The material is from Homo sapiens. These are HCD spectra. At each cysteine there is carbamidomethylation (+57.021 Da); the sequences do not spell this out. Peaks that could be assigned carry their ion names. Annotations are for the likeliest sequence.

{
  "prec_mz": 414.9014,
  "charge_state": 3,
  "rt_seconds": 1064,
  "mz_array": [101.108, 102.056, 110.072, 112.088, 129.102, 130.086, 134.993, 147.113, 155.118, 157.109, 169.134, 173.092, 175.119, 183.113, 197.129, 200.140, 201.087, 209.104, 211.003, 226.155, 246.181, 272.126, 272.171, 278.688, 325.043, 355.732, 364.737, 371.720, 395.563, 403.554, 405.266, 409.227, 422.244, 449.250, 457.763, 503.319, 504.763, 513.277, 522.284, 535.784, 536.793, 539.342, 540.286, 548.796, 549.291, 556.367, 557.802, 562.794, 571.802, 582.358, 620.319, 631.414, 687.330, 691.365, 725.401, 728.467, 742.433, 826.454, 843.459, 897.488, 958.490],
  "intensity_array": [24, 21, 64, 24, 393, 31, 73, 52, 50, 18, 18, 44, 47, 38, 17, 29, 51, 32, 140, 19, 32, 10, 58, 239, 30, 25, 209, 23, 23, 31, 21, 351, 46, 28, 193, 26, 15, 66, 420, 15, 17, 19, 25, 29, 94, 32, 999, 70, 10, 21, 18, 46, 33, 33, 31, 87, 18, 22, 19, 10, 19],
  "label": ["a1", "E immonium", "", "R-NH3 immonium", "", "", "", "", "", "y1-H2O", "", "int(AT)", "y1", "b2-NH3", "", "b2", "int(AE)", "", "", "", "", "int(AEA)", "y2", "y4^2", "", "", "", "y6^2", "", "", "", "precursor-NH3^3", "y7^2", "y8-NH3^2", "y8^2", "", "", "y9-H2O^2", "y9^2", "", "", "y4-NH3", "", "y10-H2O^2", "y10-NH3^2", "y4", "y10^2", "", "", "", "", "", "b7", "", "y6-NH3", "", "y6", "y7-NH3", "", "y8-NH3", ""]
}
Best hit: KAEATGEKRPR (99%)
Mass error: -1.3 ppm
Source protein: High mobility group protein HMGI-C (HMGA2, P52926)
Neutral mass: 1241.682 Da
Order not shown by the fragments: G6-E7, K8-R9